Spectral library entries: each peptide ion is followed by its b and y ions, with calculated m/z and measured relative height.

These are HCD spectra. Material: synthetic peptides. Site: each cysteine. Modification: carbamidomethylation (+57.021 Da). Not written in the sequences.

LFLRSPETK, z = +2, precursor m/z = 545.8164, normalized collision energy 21
147.113:0.174 y(1)
248.160:1.000 y(2)
415.740:0.040 y(7)^2+
830.473:0.056 y(7)
843.472:0.936 b(7)
944.520:0.215 b(8)

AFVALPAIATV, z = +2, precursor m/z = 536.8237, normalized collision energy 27
118.086:0.247 y(1)
219.113:1.000 b(2)
219.134:0.851 y(2)
290.171:0.135 y(3)
318.181:0.626 b(3)
389.218:0.564 b(4)
502.302:0.434 b(5)
571.345:0.783 y(6)
599.355:0.061 b(6)
670.392:0.342 b(7)
684.429:0.139 y(7)
755.466:0.083 y(8)
783.476:0.214 b(8)
854.513:0.178 b(9)

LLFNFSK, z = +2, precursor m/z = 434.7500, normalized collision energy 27
147.113:0.019 y(1)
227.175:0.163 b(2)
234.145:0.077 y(2)
321.666:0.008 y(5)^2+
374.244:0.002 b(3)
378.208:0.015 y(6)^2+
381.213:0.107 y(3)
488.287:0.002 b(4)
495.256:0.111 y(4)
635.355:0.001 b(5)
642.325:1.000 y(5)
755.409:0.296 y(6)

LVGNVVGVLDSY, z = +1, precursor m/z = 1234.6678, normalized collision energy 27
182.081:0.016 y(1)
213.160:0.085 b(2)
269.113:0.060 y(2)
270.181:0.125 b(3)
384.140:0.083 y(3)
384.224:0.282 b(4)
483.293:1.000 b(5)
497.224:0.117 y(4)
582.361:0.752 b(6)
596.293:0.046 y(5)
639.382:0.533 b(7)
653.314:0.261 y(6)
738.451:0.861 b(8)
752.383:0.493 y(7)
851.535:0.313 b(9)
965.494:0.021 y(9)
966.562:0.285 b(10)
1022.515:0.080 y(10)
1053.594:0.136 b(11)
1121.584:0.011 y(11)

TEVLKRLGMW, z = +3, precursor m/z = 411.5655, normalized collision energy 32
205.097:0.665 y(1)
231.098:1.000 b(2)
330.166:0.166 b(3)
336.138:0.062 y(2)
452.265:0.235 y(7)^2+
501.799:0.212 y(8)^2+
566.321:0.135 y(9)^2+
662.344:0.269 y(5)
790.439:0.831 y(6)
897.552:0.056 b(8)
903.523:0.515 y(7)